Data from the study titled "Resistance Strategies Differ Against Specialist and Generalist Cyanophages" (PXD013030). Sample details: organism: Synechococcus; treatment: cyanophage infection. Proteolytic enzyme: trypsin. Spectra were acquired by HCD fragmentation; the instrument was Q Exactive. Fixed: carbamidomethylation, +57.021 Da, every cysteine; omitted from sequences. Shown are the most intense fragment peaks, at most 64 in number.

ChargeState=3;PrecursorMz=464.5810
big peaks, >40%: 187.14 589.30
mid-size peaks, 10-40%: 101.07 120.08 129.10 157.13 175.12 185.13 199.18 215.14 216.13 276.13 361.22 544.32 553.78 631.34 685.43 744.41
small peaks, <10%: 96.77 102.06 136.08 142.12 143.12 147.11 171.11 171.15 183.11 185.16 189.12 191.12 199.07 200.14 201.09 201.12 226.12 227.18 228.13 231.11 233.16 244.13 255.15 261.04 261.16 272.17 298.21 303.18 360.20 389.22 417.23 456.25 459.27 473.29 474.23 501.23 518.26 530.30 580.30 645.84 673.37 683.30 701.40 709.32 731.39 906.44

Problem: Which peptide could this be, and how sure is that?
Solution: {"TIASADREIYPR": "99%"}

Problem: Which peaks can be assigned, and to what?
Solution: imm. E (102.06), imm. Y (136.08), y1 (175.12), a2 (187.14), b2 (215.14), y2-17 (255.15), y2 (272.17), y6^2+ (417.23), y9^2+ (553.78), y10-18^2+ (580.30), y10^2+ (589.30), y11^2+ (645.84)

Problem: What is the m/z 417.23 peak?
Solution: Ion: y6^2+. m/z: 417.23. Corresponds to the last 6 residues (REIYPR), charge 2+.

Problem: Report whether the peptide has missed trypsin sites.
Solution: Uncut after R7; total 1.